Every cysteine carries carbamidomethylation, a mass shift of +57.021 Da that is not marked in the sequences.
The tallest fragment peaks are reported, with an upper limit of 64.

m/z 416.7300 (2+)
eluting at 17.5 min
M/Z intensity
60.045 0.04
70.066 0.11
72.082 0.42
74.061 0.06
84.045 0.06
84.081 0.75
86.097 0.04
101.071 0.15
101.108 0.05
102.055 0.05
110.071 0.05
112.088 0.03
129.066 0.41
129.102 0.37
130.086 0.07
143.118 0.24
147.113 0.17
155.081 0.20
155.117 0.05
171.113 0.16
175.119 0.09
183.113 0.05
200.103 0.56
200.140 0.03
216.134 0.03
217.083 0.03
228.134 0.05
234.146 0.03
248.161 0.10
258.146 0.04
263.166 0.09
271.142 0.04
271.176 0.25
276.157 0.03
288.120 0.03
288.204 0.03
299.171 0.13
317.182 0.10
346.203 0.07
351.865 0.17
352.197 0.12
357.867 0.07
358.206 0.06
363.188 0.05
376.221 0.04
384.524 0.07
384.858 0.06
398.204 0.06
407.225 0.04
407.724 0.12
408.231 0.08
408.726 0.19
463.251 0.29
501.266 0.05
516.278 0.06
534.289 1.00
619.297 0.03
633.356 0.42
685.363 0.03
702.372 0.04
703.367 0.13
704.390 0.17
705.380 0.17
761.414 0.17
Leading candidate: AGAVASQTK 99%
Molecular formula: C34H61N11O13
Share of listed intensity explained: 74%
Bonds covered: 8 of 8
Taxon: Homo sapiens
Stretches of unproven order: none
Peak labels:
mz,ion
60.045,Imm-S
72.082,Imm-V
74.061,Imm-T
84.045,Imm-Q-NH3
84.081,Imm-K-NH3
101.071,a2
101.108,Imm-K
129.066,b2
129.102,y1-H2O
130.086,y1-NH3
143.118,internal AV-CO
147.113,y1
171.113,internal AV
200.103,b3
228.134,internal GAV
248.161,y2
258.146,internal VAS
271.176,a4
299.171,b4
317.182,y6²⁺
352.197,b5-H2O
358.206,y3-H2O
376.221,y3
407.724,parent-H2O²⁺
463.251,y4
516.278,y5-H2O
534.289,y5
633.356,y6
704.390,y7
761.414,y8

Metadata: The sample originates from Homo sapiens. Recorded for this sample: material: glioblastoma cell line cells. Fragmentation method: HCD.